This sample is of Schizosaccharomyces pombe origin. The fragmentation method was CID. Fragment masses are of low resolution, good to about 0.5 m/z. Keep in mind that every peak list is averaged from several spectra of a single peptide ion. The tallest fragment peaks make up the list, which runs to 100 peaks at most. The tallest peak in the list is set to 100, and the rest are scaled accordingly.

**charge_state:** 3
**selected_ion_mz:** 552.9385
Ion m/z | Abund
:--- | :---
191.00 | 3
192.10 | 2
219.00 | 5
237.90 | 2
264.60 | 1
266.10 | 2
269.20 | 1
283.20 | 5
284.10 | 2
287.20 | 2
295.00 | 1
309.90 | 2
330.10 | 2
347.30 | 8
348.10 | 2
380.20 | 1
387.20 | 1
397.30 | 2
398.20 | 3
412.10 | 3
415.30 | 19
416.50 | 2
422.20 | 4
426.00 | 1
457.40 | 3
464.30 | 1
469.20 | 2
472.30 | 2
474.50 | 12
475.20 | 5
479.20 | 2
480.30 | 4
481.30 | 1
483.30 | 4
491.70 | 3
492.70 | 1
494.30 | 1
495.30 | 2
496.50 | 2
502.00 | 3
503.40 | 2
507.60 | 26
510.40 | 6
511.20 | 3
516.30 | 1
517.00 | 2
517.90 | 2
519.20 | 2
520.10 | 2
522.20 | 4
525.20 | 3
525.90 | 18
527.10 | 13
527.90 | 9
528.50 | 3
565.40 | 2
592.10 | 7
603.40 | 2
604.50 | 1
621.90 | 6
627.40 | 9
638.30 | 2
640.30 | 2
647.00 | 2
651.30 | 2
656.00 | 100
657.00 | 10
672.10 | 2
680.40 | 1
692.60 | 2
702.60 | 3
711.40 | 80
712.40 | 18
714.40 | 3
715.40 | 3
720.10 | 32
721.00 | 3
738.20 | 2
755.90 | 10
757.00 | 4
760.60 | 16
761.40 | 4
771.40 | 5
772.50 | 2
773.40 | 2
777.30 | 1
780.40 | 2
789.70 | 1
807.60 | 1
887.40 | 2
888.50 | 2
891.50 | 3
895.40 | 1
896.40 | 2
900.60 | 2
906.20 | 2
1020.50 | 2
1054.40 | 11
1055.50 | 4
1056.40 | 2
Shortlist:
1. M[+15.9949]AQGAKPGEGGELPGNK, probability 99%
Modifications: oxidation on M1 | Formula: C68H113N21O25S | Explained intensity: 34% | Protein's organism: Schizosaccharomyces pombe | Order not shown by the fragments: M1-A2, G8-E9, G11-L13, P14-K17
Peak annotations: y14 2+ (656.00); y15 2+ (720.10); y4 (415.30); y11 (1054.40); y13 2+ (627.40); b13 2+ (621.90); b5 (475.20); b2 (219.00); y8 (771.40); y11 13C (1055.50); y7 (714.40); a2 (191.00); y10 2+ (479.20); y8 13C (772.50)